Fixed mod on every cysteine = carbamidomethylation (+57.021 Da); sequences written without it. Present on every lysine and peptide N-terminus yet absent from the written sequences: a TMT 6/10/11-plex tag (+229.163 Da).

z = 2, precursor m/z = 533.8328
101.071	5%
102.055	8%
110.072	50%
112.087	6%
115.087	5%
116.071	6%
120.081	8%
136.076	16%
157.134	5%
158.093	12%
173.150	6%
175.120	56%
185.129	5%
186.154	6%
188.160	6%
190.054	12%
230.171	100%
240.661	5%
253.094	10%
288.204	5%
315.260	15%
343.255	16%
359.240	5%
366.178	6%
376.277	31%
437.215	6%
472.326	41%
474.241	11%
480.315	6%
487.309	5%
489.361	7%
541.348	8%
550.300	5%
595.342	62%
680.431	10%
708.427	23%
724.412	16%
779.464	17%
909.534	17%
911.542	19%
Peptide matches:
1. IHDLALR (confident)
PTMs: only the fixed ones
Share of listed intensity explained: 72%
Cleavages seen: 6 of 6
Organism: Homo sapiens
Neutral mass: 1065.651 Da
Assigned peaks:
- intact tag, 230.171
- b3, 595.342
- y1, 175.120
- immonium H, 110.072
- y4, 472.326
- b4, 708.427
- b5, 779.464
- y6, 724.412
- b1, 343.255
- a1, 315.260
- y1-NH3, 158.093
- internal HD, 253.094
- a4, 680.431
- b2, 480.315
- internal HDLA, 437.215
- internal HDL, 366.178
- immonium R-NH3, 112.087
- internal LA-CO, 157.134
- y2, 288.204
- internal LA, 185.129
- y3, 359.240

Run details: The sample derives from Homo sapiens. The sample: strain: iPSC line with NKX2-1 GFP and SFTPC tdTomato reporters; material: iPSC-derived alveolar epithelial type 2 cells; genotype: doxycycline-inducible KRAS G12D in AAVS1; extract: whole proteome; tmt mix: doxycycline vs vehicle. Protease for the digest: trypsin. The instrument was Q Exactive HF-X. Fragments with a clear isotope pattern were recalculated as singly charged ions.